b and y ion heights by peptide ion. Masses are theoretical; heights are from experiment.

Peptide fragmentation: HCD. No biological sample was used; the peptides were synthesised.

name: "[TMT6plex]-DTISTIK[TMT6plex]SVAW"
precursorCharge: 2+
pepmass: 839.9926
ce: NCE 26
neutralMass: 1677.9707
mz_array: [737.948, 702.429, 652.895, 609.379, 1120.656, 559.329, 819.493, 1334.788, 345.197, 860.493, 446.245, 646.361, 1033.624, 932.577, 1233.740, 1217.751]
intensity_array: [100, 75, 18, 15, 15, 10, 10, 10, 9, 8, 5, 5, 5, 4, 4, 2]
ann: ["b(10)++", "b(9)++", "b(8)++", "b(7)++", "y(8)+", "b(3)+", "y(5)+", "y(10)+", "b(1)+", "b(6)+", "b(2)+", "b(4)+", "y(7)+", "y(6)+", "y(9)+", "b(7)+"]

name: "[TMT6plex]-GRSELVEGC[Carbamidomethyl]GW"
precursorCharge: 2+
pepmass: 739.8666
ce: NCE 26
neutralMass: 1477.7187
mz_array: [500.785, 637.822, 609.311, 262.119, 1000.562, 871.520, 1057.584, 772.451, 205.097, 436.264, 659.367, 1274.636, 422.149, 608.213, 529.296, 1217.615, 479.171, 386.729, 707.282, 443.293, 820.366, 287.192]
intensity_array: [100, 77, 67, 39, 37, 32, 22, 20, 19, 19, 19, 17, 16, 15, 14, 14, 13, 11, 7, 6, 5, 2]
ann: ["b(7)++", "b(10)++", "b(9)++", "y(2)+", "b(7)+", "b(6)+", "b(8)+", "b(5)+", "y(1)+", "b(6)++", "b(4)+", "b(10)+", "y(3)+", "y(5)+", "b(8)++", "b(9)+", "y(4)+", "b(5)++", "y(6)+", "b(2)+", "y(7)+", "b(1)+"]

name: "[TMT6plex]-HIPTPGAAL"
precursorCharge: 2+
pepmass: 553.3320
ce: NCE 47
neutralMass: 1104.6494
mz_array: [367.229, 480.313, 678.414, 132.102, 203.139, 339.710, 416.748, 428.250, 577.366, 388.237, 832.488]
intensity_array: [100, 84, 16, 14, 8, 7, 3, 3, 3, 1, 1]
ann: ["b(1)+", "b(2)+", "b(4)+", "y(1)+", "y(2)+", "b(4)++", "b(6)++", "y(5)+", "b(3)+", "b(5)++", "b(6)+"]

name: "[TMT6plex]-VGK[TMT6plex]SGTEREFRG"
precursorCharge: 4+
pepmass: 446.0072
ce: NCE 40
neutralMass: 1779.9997
mz_array: [379.209, 444.289, 372.263, 332.680, 415.779, 494.813, 484.930, 559.335, 329.239, 425.259, 386.260, 726.891, 517.296, 232.140, 698.381, 519.752, 468.273, 397.201, 476.236, 465.923]
intensity_array: [100, 65, 53, 42, 36, 34, 30, 30, 25, 25, 17, 16, 15, 13, 13, 11, 8, 7, 7, 6]
ann: ["y(3)+", "b(5)++", "b(3)++", "y(5)++", "b(4)++", "b(6)++", "y(11)+++", "b(7)++", "b(1)+", "b(8)+++", "b(2)+", "y(11)++", "b(10)+++", "y(2)+", "y(10)++", "y(9)++", "b(9)+++", "y(6)++", "y(8)++", "y(10)+++"]